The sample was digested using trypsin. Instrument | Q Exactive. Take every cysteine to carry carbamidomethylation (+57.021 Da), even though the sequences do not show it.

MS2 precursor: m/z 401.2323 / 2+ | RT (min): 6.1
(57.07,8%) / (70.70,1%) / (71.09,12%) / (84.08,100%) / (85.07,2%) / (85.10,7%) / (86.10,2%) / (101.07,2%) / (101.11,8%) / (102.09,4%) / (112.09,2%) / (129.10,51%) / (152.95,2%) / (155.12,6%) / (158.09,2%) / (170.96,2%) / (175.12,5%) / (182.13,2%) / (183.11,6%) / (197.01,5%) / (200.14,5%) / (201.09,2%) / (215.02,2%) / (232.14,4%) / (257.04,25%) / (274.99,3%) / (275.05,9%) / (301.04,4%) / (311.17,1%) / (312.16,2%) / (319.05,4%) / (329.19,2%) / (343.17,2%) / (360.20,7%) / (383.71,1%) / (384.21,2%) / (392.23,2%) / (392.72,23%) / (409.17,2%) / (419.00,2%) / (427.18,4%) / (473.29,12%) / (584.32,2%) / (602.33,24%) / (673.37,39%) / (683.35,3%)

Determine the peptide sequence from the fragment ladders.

Precursor at m/z 401.2323 and 2+, hence neutral mass 800.450 Da.

y ladder from the C-terminus, baseline water + proton = 19.018:
y1 175.12: +156.10 = R
y2 232.14: +57.02 = G
y3 360.20: +128.06 = Q
y4 473.29: +113.09 = L/I
y5 602.33: +129.04 = E
y6 673.37: +71.04 = A
Delta mass, final y ion to intact peptide (MH+): 128.09 = K

We read the b series from the N-terminus, starting from a proton (1.007):
b2 200.14: +199.13 = a gap that could be A + K
b3 329.19: +129.05 = E

The match is KAEIQGR (calculated mass 800.450 Da). The ladders do not distinguish L from I.

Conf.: firm
Explained peaks:
* 84.08 = imm(K-17)
* 86.10 = imm(L/I)
* 101.07 = imm(Q)
* 101.11 = a1
* 112.09 = imm(R-17)
* 158.09 = y1-17
* 175.12 = y1
* 182.13 = b2-18
* 183.11 = b2-17
* 200.14 = b2
* 232.14 = y2
* 311.17 = b3-18
* 312.16 = b3-17
* 329.19 = b3
* 343.17 = y3-17
* 360.20 = y3
* 392.23 = precursor-18^2
* 392.72 = precursor-17^2
* 473.29 = y4
* 584.32 = y5-18
* 602.33 = y5
* 673.37 = y6